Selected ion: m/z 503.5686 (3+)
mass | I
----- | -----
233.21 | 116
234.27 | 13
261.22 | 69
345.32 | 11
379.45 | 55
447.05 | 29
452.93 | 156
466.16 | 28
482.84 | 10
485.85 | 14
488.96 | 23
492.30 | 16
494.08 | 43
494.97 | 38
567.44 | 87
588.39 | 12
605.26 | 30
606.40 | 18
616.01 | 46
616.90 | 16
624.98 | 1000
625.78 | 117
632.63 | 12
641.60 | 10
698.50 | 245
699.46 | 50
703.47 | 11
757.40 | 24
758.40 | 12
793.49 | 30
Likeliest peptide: LFDNDFPGHYQR
Probability correct: 99%
Modifications: none
Theoretical neutral mass: 1507.6844 Da
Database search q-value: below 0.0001
Order taken from the database: N4-D5, P7-H9, Y10-R12
Ions assigned: 466.16 is y3, 757.40 is y6, 379.45 is y6 2+, 452.93 is y7 2+, 567.44 is y9 2+, 624.98 is y10 2+, 698.50 is y11 2+, 261.22 is b2, 605.26 is b5, 616.01 is y10-H2O 2+, 233.21 is a2, 758.40 is y6 isotope

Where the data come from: Species listed for the study: Bathymodiolus thermophilus and Bathymodiolus azoricus. The sample: material: gill tissue. Peptides were generated by digestion with trypsin. Fragment m/z values are accurate only to about 0.5.